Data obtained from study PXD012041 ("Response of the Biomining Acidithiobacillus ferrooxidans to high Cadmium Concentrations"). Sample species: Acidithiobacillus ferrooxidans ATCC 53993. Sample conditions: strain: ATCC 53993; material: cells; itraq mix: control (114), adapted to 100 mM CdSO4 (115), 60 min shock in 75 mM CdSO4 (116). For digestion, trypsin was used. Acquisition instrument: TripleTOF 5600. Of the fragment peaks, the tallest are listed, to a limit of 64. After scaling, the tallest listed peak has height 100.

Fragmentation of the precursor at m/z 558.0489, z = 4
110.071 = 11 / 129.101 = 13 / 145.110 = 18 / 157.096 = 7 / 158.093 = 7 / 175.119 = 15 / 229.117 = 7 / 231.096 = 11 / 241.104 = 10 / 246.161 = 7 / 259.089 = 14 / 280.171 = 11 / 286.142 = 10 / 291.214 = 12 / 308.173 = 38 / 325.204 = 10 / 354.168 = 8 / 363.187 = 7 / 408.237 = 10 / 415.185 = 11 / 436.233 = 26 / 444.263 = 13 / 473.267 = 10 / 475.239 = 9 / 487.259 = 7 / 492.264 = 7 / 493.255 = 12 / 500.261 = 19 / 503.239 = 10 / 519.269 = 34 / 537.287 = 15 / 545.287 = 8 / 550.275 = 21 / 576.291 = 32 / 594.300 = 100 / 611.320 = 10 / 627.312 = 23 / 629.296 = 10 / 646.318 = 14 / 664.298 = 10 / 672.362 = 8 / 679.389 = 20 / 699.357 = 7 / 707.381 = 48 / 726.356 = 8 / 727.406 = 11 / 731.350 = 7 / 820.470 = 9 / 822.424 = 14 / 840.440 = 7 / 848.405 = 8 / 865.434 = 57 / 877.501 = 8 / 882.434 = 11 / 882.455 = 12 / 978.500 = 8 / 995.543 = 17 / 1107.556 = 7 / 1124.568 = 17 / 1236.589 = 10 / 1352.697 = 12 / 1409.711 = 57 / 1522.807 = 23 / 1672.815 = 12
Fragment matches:
y1 +R 175.119
y4 +HST 500.261
y5 +E 629.296
y7 +PR 882.455
y8 +I 995.543
y9 +E 1124.568
y10²⁺ +E 627.312
y11 +V 1352.697
y12 +G 1409.711
y13 +L 1522.807
b1 +[iTRAQ4plex]-Y 308.173
b2 +Q 436.233
b3 +T 537.287
b4 +G 594.300
b5 +I 707.381
b6 +L 820.470
b7 +G 877.501
y1-NH3 158.093
y7-NH3 865.434
y8-NH3 978.500
y9-NH3 1107.556
y10-NH3 1236.589
b3-H2O 519.269
b4-H2O 576.291
a2 408.237
a5 679.389
internal-GV 157.096
internal-VE 229.117
internal-GVE 286.142
internal-GVEE 415.185
H immonium 110.071
tag ion 145.110
Plausible peptides:
1) [iTRAQ4plex]-YQTGILGVEEIPREHSTR (99%)
Mods: an iTRAQ 4-plex tag on the N-terminus
Chemical formula: C94[13C]3H157N28[15N]O31
Theoretical neutral mass: 2228.1671 Da
Precursor error: -0.3 ppm
Bond coverage: 14 of 17
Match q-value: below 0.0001
Protein: UTP--glucose-1-phosphate uridylyltransferase (galU, Q5U755)
Position in protein: 153-170
Measured neutral mass: 2228.166 Da
Order not fixed by the main ion series: P12-R13, H15-T17